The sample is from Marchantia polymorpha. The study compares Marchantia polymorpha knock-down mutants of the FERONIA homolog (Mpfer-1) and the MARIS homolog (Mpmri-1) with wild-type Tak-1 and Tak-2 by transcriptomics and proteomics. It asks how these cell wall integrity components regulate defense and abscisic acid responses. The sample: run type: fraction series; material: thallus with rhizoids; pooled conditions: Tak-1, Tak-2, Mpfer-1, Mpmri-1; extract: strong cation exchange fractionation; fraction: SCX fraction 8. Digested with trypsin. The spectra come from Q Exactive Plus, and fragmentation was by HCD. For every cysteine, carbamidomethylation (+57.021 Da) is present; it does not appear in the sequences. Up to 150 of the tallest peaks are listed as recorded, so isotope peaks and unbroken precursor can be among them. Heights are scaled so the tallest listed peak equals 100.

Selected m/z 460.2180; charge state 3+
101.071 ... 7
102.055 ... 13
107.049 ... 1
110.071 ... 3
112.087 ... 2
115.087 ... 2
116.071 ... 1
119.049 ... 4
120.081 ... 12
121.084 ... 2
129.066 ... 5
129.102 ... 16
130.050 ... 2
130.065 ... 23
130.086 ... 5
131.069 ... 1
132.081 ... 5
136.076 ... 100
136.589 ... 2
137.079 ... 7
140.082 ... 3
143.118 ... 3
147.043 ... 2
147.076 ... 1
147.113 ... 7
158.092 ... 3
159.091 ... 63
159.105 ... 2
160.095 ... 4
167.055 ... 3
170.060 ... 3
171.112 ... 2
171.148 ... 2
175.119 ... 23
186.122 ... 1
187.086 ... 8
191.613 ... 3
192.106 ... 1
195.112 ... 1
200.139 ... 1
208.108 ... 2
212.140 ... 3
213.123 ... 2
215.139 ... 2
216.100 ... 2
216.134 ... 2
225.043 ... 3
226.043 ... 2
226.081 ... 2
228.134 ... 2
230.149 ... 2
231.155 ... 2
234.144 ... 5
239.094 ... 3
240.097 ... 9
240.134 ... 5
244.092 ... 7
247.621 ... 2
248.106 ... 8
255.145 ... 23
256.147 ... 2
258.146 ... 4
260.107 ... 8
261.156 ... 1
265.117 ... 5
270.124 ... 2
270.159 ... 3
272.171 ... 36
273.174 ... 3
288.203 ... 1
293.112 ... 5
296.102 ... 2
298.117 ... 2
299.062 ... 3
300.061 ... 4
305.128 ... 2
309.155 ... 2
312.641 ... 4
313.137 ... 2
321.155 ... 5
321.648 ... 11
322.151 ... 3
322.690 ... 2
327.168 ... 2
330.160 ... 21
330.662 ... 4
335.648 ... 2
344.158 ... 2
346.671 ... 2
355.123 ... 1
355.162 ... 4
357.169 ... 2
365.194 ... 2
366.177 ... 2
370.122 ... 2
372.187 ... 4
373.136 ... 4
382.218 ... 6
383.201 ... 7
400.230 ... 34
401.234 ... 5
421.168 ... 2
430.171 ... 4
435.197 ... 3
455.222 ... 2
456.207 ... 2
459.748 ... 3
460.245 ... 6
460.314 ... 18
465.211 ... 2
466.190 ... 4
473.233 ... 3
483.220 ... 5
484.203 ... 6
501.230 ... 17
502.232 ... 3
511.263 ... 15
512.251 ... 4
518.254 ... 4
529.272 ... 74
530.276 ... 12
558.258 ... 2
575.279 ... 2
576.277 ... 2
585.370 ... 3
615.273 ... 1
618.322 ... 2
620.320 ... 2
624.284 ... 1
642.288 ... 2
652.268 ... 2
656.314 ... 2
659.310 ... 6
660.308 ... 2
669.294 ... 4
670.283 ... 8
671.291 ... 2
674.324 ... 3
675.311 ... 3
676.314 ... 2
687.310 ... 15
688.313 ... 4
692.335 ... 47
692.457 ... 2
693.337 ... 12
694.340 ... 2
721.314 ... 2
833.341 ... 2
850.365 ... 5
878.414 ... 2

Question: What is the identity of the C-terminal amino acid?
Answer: Arginine (R)

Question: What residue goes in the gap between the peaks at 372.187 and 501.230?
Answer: Between the peaks lies a gap of 129.043, matching glutamate (E), for which the residue mass is 129.043.

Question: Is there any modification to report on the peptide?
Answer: No.

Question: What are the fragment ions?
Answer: 101.071 = Imm-Q | 102.055 = Imm-E | 112.087 = Imm-R-NH3 | 136.076 = Imm-Y | 136.589 = y2++ | 137.079 = Imm-Y 13C | 158.092 = y1-NH3+ | 159.091 = Imm-W | 160.095 = Imm-W 13C | 175.119 = y1+ | 192.106 = y3-NH3++ | 226.081 = EN-H2O internal | 230.149 = a2+ | 240.134 = b2-H2O+ | 244.092 = EN internal | 255.145 = y2-NH3+ | 256.147 = y2-NH3+ 13C | 258.146 = b2+ | 265.117 = YE-CO internal | 272.171 = y2+ | 273.174 = y2+ 13C | 293.112 = YE internal | 335.648 = b5-NH3++ | 344.158 = b5++ | 346.671 = y5++ | 355.123 = ENE-H2O internal | 355.162 = b3-NH3+ | 372.187 = b3+ | 373.136 = ENE internal | 382.218 = y3-H2O+ | 383.201 = y3-NH3+ | 400.230 = y3+ | 401.234 = y3+ 13C | 421.168 = YEQ internal | 430.171 = NEW internal | 473.233 = a4+ | 483.220 = b4-H2O+ | 484.203 = b4-NH3+ | 501.230 = b4+ | 502.232 = b4+ 13C | 511.263 = y4-H2O+ | 512.251 = y4-NH3+ | 529.272 = y4+ | 530.276 = y4+ 13C | 659.310 = a5+ | 660.308 = a5+ 13C | 669.294 = b5-H2O+ | 670.283 = b5-NH3+ | 671.291 = b5-NH3+ 13C | 674.324 = y5-H2O+ | 675.311 = y5-NH3+ | 676.314 = y5-NH3+ 13C | 687.310 = b5+ | 688.313 = b5+ 13C | 692.335 = y5+ | 693.337 = y5+ 13C | 694.340 = y5+ 13C2 | 833.341 = b6-NH3+ | 850.365 = b6+ | 878.414 = y6+

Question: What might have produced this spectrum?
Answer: KENEWYEQPR
Confidence in the match: very high, 99%
Other possibilities: none found

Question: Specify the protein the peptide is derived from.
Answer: 4-(cytidine 5'-diphospho)-2-C-methyl-D-erythritol kinase (Mp_1g16290, A0AAF6AQS3), residues 399 to 408.

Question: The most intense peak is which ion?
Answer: m/z: 136.076 | Ion: Imm-Y | Description: the immonium ion of tyrosine